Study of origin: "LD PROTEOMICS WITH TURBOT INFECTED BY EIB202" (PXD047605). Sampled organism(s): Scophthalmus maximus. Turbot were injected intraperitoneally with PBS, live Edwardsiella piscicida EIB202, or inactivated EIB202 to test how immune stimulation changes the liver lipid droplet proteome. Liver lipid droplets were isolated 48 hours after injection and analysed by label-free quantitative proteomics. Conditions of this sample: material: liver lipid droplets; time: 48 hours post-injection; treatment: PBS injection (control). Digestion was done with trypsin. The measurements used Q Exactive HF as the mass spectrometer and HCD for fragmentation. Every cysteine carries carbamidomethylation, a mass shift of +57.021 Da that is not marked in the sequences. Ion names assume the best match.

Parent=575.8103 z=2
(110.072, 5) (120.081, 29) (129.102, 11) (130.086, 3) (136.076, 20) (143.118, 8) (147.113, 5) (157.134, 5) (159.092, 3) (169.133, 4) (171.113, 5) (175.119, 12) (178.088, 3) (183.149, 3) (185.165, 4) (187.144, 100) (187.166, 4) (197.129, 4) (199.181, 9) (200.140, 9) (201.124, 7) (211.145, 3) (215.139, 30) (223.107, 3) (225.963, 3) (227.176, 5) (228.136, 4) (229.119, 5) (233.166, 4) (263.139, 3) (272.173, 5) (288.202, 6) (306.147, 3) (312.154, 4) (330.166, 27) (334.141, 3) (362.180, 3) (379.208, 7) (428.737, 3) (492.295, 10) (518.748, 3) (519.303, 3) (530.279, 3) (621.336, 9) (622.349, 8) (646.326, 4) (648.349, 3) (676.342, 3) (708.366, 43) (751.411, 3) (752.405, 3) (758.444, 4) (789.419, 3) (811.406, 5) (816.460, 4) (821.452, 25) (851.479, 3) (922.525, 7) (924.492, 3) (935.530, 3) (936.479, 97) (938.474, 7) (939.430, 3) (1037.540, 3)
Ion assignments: 175.119: y1, 379.208: y3, 492.295: y4, 621.336: y5, 708.366: y6, 821.452: y7, 936.479: y8, 215.139: b2, 330.166: b3, 530.279: b5, 362.180: y3-NH3, 197.129: b2-H2O, 312.154: b3-H2O, 187.144: a2, 143.118: LG-CO internal, 171.113: LG internal, 201.124: LS internal, 229.119: LD internal, 120.081: immonium F
Call: TLDLSELGFR
Certainty: confident
Mass error: +2.7 ppm; Share of listed intensity explained: 67%; Precursor neutral mass: 1149.606 Da